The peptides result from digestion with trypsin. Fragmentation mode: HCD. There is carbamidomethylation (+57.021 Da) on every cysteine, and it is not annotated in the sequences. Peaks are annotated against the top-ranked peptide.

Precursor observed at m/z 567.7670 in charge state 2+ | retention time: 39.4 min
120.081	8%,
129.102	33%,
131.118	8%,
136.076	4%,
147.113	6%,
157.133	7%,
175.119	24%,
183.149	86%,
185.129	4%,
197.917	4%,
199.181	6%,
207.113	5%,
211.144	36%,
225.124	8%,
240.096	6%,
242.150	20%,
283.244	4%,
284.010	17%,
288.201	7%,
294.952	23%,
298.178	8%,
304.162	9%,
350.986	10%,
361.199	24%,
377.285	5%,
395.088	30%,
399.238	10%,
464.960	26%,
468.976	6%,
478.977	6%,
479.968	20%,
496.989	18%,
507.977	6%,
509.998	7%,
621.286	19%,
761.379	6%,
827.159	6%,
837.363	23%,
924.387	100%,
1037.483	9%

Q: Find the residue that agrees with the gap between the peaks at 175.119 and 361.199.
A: Observed 186.080, residue mass 186.079, matched to tryptophan (W).

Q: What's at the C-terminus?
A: R, that is, arginine.

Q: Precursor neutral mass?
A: Applying (m/z − 1.00728) × 2 yields 1133.519 Da.

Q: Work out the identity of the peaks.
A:
* 175.119 = y1
* 361.199 = y2
* 621.286 = y4
* 837.363 = y6
* 924.387 = y7
* 1037.483 = y8
* 211.144 = b2
* 298.178 = b3
* 183.149 = a2

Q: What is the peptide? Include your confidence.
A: PLSSEMEWR (almost certain, 99%)